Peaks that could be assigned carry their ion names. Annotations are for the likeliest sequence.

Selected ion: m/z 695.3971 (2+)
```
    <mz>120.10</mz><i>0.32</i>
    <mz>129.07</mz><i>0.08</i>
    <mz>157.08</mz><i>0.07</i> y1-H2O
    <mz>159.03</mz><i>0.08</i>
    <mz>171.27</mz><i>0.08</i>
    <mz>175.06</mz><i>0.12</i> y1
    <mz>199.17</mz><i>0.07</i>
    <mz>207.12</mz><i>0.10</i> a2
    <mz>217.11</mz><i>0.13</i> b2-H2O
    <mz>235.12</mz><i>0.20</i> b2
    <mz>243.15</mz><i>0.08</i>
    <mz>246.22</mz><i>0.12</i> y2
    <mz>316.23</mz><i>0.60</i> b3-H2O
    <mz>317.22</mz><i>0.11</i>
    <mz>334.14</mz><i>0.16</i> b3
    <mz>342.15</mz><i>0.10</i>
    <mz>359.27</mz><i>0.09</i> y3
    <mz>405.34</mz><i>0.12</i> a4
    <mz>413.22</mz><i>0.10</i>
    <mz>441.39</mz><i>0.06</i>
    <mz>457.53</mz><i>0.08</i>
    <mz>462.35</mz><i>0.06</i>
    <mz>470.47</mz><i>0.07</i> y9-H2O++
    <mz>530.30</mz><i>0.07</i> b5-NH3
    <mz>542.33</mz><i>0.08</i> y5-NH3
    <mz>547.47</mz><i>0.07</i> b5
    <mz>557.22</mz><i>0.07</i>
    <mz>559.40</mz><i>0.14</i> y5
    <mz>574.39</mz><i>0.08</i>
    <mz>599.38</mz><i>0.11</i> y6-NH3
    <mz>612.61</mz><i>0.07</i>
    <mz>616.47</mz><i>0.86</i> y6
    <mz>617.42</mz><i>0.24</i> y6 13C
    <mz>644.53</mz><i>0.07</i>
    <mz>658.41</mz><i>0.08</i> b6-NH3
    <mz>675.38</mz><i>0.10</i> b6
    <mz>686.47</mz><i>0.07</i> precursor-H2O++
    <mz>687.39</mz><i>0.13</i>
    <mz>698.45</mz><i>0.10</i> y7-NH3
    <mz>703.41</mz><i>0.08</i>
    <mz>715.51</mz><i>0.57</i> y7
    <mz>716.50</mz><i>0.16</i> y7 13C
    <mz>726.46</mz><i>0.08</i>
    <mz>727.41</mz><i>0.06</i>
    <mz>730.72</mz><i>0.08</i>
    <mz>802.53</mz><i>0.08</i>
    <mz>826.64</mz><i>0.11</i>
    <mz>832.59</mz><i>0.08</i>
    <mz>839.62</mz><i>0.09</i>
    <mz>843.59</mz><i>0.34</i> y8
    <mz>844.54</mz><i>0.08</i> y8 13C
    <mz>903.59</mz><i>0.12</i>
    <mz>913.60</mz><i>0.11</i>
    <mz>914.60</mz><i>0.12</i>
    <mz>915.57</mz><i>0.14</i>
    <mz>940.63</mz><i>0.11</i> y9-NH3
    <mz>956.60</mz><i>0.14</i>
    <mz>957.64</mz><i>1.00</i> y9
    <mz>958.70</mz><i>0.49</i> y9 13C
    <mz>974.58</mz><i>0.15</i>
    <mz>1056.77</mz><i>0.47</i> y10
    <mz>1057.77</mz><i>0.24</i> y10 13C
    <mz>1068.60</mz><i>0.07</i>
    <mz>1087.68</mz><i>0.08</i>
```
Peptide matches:
  FSVVNQVGSLLAR, 0.99
Molecular formula: C62H104N18O18; Calculated mass: 1388.7776 Da; Intensity explained: 69%; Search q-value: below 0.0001; Taxon: Toxoplasma gondii

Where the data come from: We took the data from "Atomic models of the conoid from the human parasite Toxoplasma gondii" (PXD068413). In terms of species, the sample is from Toxoplasma gondii. The sample was digested using trypsin. Instrument = Orbitrap Eclipse. Fragment tolerance: 0.5 m/z.